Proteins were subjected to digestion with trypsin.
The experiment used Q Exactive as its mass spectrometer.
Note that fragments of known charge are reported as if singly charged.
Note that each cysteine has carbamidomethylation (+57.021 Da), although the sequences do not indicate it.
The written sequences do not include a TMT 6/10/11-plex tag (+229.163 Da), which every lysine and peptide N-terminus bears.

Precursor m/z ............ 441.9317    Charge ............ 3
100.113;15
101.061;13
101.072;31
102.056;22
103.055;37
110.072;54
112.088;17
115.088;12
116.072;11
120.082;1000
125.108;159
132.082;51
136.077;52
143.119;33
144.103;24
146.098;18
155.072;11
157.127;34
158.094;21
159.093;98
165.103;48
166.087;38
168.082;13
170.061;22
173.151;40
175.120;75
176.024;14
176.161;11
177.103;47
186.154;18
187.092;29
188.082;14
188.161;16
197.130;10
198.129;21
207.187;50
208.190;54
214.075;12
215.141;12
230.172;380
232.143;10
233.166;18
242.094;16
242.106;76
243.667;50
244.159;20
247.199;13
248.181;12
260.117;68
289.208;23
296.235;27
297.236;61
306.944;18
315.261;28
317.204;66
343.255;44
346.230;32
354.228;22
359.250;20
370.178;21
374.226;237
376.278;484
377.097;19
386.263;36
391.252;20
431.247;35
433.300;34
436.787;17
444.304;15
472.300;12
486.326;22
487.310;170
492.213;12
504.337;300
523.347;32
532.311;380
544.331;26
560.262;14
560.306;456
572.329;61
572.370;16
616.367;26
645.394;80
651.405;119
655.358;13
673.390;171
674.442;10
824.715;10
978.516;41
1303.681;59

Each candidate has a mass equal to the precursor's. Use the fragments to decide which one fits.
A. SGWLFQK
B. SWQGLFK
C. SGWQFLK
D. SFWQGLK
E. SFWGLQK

A. Count of matched b and y ions: 7 for A, 3 for B, 4 for C, 3 for D and 4 for E.

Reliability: 99%
Fragment annotation:
101.072,imm. Q
120.082,imm. F
159.093,imm. W
230.172,tag ion
244.159,y2-NH3++
289.208,a1
317.204,b1
346.230,a2
359.250,y1-NH3
374.226,b2
376.278,y1
486.326,y2-H2O
487.310,y2-NH3
504.337,y2
532.311,a3
560.306,b3
645.394,a4
651.405,y3
673.390,b4